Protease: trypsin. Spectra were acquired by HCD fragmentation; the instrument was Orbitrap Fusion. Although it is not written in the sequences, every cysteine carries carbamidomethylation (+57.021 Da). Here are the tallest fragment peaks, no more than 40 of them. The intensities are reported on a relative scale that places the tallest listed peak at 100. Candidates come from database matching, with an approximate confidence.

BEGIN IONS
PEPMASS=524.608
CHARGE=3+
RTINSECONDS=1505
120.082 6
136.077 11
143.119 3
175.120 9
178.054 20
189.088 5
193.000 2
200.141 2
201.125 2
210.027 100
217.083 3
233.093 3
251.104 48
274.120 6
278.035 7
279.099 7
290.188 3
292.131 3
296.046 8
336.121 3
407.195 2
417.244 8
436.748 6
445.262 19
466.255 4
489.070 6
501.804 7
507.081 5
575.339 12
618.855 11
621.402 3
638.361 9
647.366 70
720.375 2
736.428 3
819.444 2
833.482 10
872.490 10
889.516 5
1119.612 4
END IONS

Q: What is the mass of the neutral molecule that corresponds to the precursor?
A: Neutral mass = 3 × (m/z − 1.00728) = 1570.802 Da.

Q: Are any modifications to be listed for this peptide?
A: Negative.

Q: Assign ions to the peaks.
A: 175.12 is y1, 466.26 is y4, 889.52 is y8, 445.26 is y8^2, 501.80 is y9^2, 575.34 is y10^2, 618.86 is y11^2, 647.37 is y12^2, 279.10 is b2, 336.12 is b3, 872.49 is y8-NH3, 436.75 is y8-NH3^2, 638.36 is y12-H2O^2, 251.10 is a2, 274.12 is int(GSF-H2O), 292.13 is int(GSF), 120.08 is Imm-F, 136.08 is Imm-Y

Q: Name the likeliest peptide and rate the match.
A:
* DYGSFIPGIRPGHR	99%

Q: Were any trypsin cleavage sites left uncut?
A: No.